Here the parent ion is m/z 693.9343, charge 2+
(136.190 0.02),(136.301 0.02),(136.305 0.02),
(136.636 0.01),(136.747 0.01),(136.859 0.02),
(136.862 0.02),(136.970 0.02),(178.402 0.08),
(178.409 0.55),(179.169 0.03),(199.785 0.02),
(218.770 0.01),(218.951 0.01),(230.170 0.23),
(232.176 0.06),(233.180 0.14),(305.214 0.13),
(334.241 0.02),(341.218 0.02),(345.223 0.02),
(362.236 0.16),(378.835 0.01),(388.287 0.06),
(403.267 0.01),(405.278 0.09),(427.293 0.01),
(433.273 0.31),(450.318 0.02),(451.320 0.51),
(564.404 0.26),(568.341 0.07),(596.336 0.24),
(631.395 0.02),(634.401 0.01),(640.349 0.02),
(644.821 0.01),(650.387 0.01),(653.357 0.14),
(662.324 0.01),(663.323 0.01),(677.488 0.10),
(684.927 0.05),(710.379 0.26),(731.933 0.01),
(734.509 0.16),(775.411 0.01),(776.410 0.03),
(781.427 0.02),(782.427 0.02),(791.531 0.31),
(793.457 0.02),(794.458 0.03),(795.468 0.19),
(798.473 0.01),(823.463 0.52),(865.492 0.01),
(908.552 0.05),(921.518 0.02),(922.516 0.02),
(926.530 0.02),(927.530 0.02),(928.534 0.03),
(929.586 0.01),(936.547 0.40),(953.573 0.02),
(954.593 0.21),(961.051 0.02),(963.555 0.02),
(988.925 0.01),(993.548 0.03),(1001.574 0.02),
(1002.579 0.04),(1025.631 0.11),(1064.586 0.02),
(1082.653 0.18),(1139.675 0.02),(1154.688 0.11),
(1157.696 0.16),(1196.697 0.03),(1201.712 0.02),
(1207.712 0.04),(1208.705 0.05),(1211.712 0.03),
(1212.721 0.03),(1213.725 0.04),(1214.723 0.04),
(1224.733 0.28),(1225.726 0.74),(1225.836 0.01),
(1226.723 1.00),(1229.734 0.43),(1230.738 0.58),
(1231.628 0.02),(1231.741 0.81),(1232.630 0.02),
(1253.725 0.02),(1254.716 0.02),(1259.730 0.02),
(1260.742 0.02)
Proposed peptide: [TMTpro]-GAYGGLLK[TMTpro] (99%)
Mods: a TMTpro tag on the N-terminus and a TMTpro tag on K8; Precursor mass error: +0.9 ppm; Explained intensity: 39%; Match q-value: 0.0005; From protein: 3-ketoacyl-CoA thiolase, mitochondrial (ACAA2, P42765); Location: 18-25; Measured neutral mass: 1385.854 Da; Peptide ends: one end was not made by the enzyme; Stretches of unproven order: none
Ions assigned: tag ion at 305.21 | a1 at 334.24 | GGLL internal at 341.22 | b1 at 362.24 | a2 at 405.28 | b2 at 433.27 | y1 at 451.32 | y2 at 564.40 | a3 at 568.34 | b3 at 596.34 | b4 at 653.36 | y3 at 677.49 | precursor-H2O²⁺ at 684.93 | b5 at 710.38 | y4 at 734.51 | y5 at 791.53 | a6 at 795.47 | b6 at 823.46 | a7 at 908.55 | b7 at 936.55 | y6 at 954.59 | y7 at 1025.63

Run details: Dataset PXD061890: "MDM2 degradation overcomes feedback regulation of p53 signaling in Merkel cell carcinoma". Taxon: Homo sapiens. The protein sample was treated with trypsin for digestion. The mass spectrometer used was Orbitrap Fusion Lumos, with HCD as the fragmentation method.